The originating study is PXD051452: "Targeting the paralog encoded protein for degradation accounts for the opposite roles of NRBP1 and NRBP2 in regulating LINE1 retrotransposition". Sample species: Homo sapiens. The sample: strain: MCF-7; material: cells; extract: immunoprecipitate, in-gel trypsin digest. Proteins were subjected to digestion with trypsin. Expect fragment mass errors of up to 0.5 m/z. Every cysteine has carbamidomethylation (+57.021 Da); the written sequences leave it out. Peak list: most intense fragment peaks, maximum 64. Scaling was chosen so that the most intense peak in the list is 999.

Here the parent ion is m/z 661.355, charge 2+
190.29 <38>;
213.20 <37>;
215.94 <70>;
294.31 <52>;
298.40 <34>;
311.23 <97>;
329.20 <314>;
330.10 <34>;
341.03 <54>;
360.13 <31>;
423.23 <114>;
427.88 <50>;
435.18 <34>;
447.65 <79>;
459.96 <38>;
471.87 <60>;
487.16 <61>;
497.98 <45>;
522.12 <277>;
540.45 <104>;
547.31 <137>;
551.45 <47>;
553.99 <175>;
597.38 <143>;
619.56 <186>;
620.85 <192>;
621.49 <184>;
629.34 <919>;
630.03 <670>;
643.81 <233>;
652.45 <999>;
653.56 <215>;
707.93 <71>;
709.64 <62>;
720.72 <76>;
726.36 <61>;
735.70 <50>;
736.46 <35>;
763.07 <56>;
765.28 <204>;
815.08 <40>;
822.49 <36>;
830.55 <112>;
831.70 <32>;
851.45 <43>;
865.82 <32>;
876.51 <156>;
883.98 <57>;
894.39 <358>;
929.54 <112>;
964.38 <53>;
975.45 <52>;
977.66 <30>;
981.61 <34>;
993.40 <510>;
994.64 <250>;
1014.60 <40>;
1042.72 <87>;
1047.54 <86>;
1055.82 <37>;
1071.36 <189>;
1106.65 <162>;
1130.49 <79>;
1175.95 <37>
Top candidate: NTIVETLKM(ox)EK
ID confidence: 99%
PTMs: oxidation on M9 | Formula: C56H100N14O20S | Intensity explained: 36% | Cleavages seen: 6 of 10 | Protein match: Thyroid receptor-interacting protein 11 (TRIP11, Q15643) | Species: Homo sapiens
Ion assignments:
215.94 → b2
311.23 → b3-H2O
329.20 → b3
423.23 → y3
551.45 → y4
553.99 → y9++
652.45 → prec-H2O++
765.28 → y6
876.51 → y7-H2O
894.39 → y7
975.45 → y8-H2O
993.40 → y8
1106.65 → y9